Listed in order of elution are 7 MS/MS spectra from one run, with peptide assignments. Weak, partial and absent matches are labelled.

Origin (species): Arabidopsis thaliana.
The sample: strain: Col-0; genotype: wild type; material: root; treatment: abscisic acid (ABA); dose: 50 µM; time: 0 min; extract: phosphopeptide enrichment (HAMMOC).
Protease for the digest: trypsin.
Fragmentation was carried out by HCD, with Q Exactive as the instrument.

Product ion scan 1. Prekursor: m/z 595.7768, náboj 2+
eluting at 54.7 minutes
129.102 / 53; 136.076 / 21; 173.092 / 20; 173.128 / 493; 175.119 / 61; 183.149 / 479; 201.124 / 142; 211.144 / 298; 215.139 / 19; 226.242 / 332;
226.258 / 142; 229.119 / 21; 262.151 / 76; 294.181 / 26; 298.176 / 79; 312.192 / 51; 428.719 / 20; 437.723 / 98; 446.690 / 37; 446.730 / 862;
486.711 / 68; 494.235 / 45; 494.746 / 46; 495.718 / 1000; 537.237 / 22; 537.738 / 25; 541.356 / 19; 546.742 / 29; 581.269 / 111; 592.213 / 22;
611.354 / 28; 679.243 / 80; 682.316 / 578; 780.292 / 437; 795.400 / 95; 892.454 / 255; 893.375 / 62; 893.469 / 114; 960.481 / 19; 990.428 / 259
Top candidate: SLPITSYS(ph)SR (very likely, 90%); or SLPITSYSS(ph)R (long shot, 5%)
The fragments leave the site open.
Labelled peaks (first sequence):
| m/z | ion |
|---|---|
| 495.718 | y8^2+ |
| 446.730 | y8-H3PO4^2+ |
| 682.316 | y6-H3PO4 |
| 173.128 | a2 |
| 183.149 | internal-LP-CO |
| 780.292 | y6 |
| 211.144 | internal-LP |
| 990.428 | y8 |
| 892.454 | y8-H3PO4 |
| 201.124 | b2 |
| 581.269 | y5-H3PO4 |
| 795.400 | y7-H3PO4 |
| 679.243 | y5 |
| 298.176 | b3 |
| 262.151 | y2 |
| 486.711 | y8-H2O^2+ |
| 893.375 | y7 |
| 175.119 | y1 |
| 312.192 | internal-PIT |
| 494.235 | y4-H3PO4 |
| 294.181 | internal-PIT-H2O |
| 592.213 | y4 |
| 136.076 | Y immonium |
| 215.139 | internal-IT |

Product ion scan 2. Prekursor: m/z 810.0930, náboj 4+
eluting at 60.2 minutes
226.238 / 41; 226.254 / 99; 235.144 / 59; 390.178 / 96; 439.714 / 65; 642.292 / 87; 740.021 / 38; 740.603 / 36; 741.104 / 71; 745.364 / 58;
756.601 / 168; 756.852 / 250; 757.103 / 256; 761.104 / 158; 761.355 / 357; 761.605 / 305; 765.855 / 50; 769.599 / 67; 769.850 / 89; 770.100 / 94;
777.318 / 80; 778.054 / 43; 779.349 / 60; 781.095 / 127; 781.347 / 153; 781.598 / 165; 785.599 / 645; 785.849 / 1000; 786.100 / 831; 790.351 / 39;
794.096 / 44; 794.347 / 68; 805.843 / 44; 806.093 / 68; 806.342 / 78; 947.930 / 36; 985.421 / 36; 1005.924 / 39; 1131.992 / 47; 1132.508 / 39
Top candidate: YS(ph)SLRAPSSSEGWEHQQPAT(ph)VHGYQM(ox)K (long shot, 15%); or YSS(ph)LRAPSSSEGWEHQQPAT(ph)VHGYQM(ox)K (long shot, 10%); or YSSLRAPS(ph)SSEGWEHQQPAT(ph)VHGYQM(ox)K (long shot, 10%); or YSSLRAPSS(ph)SEGWEHQQPAT(ph)VHGYQM(ox)K (long shot, 10%)
The fragments leave the site open.
Labelled peaks (first sequence):
| m/z | ion |
|---|---|
| 785.849 | precursor-H3PO4^4+ 13C |
| 786.100 | precursor-H3PO4^4+ 13C2 |
| 785.599 | precursor-H3PO4^4+ |
| 390.178 | y6^2+ |
| 642.292 | y5 |
| 806.342 | precursor-NH3^4+ 13C2 |
| 806.093 | precursor-NH3^4+ 13C |
| 794.347 | precursor-CH4SO^4+ 13C |
| 439.714 | y7^2+ |
| 779.349 | y6 |
| 805.843 | precursor-NH3^4+ |
| 794.096 | precursor-CH4SO^4+ |
| 1005.924 | b17^2+ |
| 947.930 | y16-H3PO4^2+ |

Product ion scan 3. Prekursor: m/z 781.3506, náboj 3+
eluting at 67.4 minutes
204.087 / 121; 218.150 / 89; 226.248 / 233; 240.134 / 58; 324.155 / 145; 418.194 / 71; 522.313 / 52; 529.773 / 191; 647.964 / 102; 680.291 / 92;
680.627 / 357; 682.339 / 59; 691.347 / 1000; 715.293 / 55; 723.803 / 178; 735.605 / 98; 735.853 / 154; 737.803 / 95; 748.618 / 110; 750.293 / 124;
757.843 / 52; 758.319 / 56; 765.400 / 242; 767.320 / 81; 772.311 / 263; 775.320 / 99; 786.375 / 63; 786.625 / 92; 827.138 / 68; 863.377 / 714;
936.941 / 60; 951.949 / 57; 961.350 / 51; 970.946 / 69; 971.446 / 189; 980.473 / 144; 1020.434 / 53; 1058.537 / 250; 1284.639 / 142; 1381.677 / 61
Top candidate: RTAS(ph)GNT(ph)LPPEPTEDVAVEAK (toss-up, 40%); or RT(ph)AS(ph)GNTLPPEPTEDVAVEAK (long shot, 30%); or RT(ph)ASGNT(ph)LPPEPTEDVAVEAK (long shot, 15%)
The fragments leave the site open.
Labelled peaks (first sequence):
| m/z | ion |
|---|---|
| 691.347 | y13^2+ |
| 863.377 | b8-H3PO4 |
| 1058.537 | y10 |
| 529.773 | y10^2+ |
| 324.155 | internal-PPE |
| 1284.639 | y12 |
| 750.293 | b7-H3PO4 |
| 218.150 | y2 |
| 1381.677 | y13 |
| 682.339 | y13-H2O^2+ |
| 961.350 | b8 |

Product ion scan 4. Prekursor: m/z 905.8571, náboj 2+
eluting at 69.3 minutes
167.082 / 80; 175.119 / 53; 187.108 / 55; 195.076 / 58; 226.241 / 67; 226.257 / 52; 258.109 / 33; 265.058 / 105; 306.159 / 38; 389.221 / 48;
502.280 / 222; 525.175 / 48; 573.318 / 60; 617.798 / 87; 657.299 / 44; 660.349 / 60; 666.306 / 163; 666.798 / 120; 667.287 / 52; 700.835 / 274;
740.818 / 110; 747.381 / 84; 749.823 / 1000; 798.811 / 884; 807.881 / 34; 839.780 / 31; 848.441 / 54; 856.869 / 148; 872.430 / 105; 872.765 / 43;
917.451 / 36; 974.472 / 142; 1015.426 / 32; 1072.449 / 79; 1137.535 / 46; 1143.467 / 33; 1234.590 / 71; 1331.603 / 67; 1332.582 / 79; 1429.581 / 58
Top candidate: DVPS(ph)PYGS(ph)TSSAPVMR (very likely, 90%); or DVPS(ph)PYGST(ph)SSAPVMR (long shot, 5%)
The fragments leave the site open.
Labelled peaks (first sequence):
| m/z | ion |
|---|---|
| 749.823 | y14-H3PO4^2+ |
| 798.811 | y14^2+ |
| 502.280 | y4 |
| 856.869 | precursor-H3PO4^2+ |
| 974.472 | y10-H3PO4 |
| 265.058 | internal-PS(ph) |
| 617.798 | y12-H3PO4^2+ |
| 747.381 | y7 |
| 1072.449 | y10 |
| 1234.590 | y12-H3PO4 |
| 660.349 | y6 |
| 573.318 | y5 |
| 187.108 | a2 |
| 175.119 | y1 |
| 525.175 | internal-PS(ph)PY |
| 1137.535 | y11-H3PO4 |
| 306.159 | y2 |
| 917.451 | y9-H3PO4 |
| 1015.426 | y9 |

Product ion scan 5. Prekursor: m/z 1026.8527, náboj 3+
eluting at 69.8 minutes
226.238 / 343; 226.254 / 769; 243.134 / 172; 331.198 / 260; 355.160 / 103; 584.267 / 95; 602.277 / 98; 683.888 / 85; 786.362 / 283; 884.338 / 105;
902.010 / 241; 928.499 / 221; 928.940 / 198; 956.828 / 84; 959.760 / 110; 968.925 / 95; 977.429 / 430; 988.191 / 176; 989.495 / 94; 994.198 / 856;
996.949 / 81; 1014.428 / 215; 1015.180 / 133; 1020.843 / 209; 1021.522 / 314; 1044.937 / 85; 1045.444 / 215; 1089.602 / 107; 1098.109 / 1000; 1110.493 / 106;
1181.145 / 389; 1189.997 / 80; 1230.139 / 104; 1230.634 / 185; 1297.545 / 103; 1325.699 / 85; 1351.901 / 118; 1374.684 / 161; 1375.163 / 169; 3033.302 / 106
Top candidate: ISSGTSSPS(ph)PPPTPPSRPPFRPAGIAQPSK (toss-up, 60%)
Labelled peaks:
| m/z | ion |
|---|---|
| 1098.109 | y21^2+ |
| 994.198 | precursor-H3PO4^3+ |
| 1181.145 | y23-H3PO4^2+ |
| 786.362 | b9-H3PO4 |
| 331.198 | y3 |
| 902.010 | y17^2+ |
| 1020.843 | precursor-H2O^3+ |
| 1230.634 | y23^2+ 13C |
| 1374.684 | b27^2+ |
| 1089.602 | y21-NH3^2+ |
| 884.338 | b9 |
| 1230.139 | y23^2+ |
| 602.277 | b7-H2O |
| 1325.699 | b27-H3PO4^2+ |

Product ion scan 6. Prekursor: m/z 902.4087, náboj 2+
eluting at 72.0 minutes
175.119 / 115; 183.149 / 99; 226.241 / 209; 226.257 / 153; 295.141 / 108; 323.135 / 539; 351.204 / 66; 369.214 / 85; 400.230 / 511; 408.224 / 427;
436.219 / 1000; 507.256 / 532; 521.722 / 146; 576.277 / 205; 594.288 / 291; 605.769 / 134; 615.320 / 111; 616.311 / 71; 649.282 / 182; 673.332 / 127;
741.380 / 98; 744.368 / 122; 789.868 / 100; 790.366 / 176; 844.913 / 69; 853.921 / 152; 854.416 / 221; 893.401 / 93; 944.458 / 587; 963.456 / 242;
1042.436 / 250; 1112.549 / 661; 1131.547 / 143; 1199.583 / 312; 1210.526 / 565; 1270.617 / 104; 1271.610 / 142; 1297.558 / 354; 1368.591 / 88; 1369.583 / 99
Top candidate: (pyro)-QNPLASPAPS(ph)YSQPQR (very likely, 90%); or (pyro)-QNPLASPAPSYS(ph)QPQR (long shot, 10%)
The fragments leave the site open.
Labelled peaks (first sequence):
| m/z | ion |
|---|---|
| 436.219 | b4 |
| 1112.549 | y10-H3PO4 |
| 944.458 | y8-H3PO4 |
| 1210.526 | y10 |
| 323.135 | b3 |
| 507.256 | b5 |
| 400.230 | y3 |
| 408.224 | a4 |
| 1297.558 | y11 |
| 1199.583 | y11-H3PO4 |
| 594.288 | b6 |
| 1042.436 | y8 |
| 576.277 | b6-H2O |
| 649.282 | y11^2+ |
| 790.366 | y14^2+ 13C |
| 521.722 | y8^2+ |
| 1271.610 | y12-H3PO4 13C |
| 605.769 | y10^2+ |
| 673.332 | b7-H2O |
| 744.368 | b8-H2O |
| 175.119 | y1 |
| 615.320 | y5 |
| 295.141 | a3 |
| 1270.617 | y12-H3PO4 |
| 789.868 | y14^2+ |
| 1369.583 | y12 13C |
| 893.401 | precursor-H2O^2+ |
| 1368.591 | y12 |
| 369.214 | internal-PLAS |

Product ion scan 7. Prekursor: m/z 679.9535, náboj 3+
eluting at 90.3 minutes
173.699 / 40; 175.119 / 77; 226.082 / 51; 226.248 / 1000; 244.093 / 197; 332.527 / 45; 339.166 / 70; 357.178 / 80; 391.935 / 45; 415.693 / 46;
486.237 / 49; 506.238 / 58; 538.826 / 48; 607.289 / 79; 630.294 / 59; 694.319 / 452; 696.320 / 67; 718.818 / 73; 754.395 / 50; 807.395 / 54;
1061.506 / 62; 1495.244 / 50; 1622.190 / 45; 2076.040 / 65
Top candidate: ENIFC(cam)SQAS(ph)NLSTEMAR (very likely, 85%); or ENIFC(cam)S(ph)QASNLSTEMAR (long shot, 10%)
The fragments leave the site open.
Labelled peaks (first sequence):
| m/z | ion |
|---|---|
| 694.319 | y6 |
| 244.093 | b2 |
| 357.178 | b3 |
| 607.289 | y5 |
| 175.119 | y1 |
| 718.818 | y13-H3PO4^2+ |
| 339.166 | b3-H2O |
| 1061.506 | y10-H3PO4 |
| 506.238 | y4 |
| 807.395 | y7 |
| 226.082 | b2-H2O |
| 486.237 | b4-H2O |